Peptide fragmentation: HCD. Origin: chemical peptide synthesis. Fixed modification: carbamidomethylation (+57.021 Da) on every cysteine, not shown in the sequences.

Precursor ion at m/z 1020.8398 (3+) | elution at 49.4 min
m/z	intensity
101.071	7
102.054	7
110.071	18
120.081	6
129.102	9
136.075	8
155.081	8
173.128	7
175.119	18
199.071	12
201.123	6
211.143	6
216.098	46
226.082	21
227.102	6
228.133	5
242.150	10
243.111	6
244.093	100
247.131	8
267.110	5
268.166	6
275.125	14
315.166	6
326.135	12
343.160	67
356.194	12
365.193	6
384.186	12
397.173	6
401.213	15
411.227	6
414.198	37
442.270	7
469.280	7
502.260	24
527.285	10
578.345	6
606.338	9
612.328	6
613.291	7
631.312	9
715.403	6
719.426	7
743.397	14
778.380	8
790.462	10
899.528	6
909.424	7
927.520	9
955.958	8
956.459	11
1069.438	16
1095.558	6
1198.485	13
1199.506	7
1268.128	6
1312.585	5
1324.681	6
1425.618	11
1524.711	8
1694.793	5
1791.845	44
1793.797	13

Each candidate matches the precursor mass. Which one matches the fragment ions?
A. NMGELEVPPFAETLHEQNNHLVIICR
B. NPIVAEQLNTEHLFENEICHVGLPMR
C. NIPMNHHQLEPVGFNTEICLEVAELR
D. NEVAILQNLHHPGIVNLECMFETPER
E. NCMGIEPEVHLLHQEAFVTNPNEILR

Answer: D

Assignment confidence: near certain
Assigned peaks:
- immonium Q, 101.071
- immonium E, 102.054
- immonium H, 110.071
- immonium F, 120.081
- int(PG), 155.081
- y1, 175.119
- a2, 216.098
- b2-H2O, 226.082
- int(PE), 227.102
- int(NL), 228.133
- int(LQ), 242.150
- int(QN), 243.111
- b2, 244.093
- int(HH-CO), 247.131
- int(PGI), 268.166
- int(HH), 275.125
- a3, 315.166
- b3-NH3, 326.135
- b3, 343.160
- int(LQN), 356.194
- int(NLH), 365.193
- y3-NH3, 384.186
- b4-NH3, 397.173
- y3, 401.213
- b4, 414.198
- int(ILQN), 469.280
- y4, 502.260
- b5, 527.285
- y5-H2O, 613.291
- y5, 631.312
- y6, 778.380
- y7, 909.424
- y16-H2O^2, 955.958
- y16-NH3^2, 956.459
- y8, 1069.438
- y9, 1198.485
- y11, 1425.618
- y12, 1524.711
- y14, 1694.793
- y15, 1791.845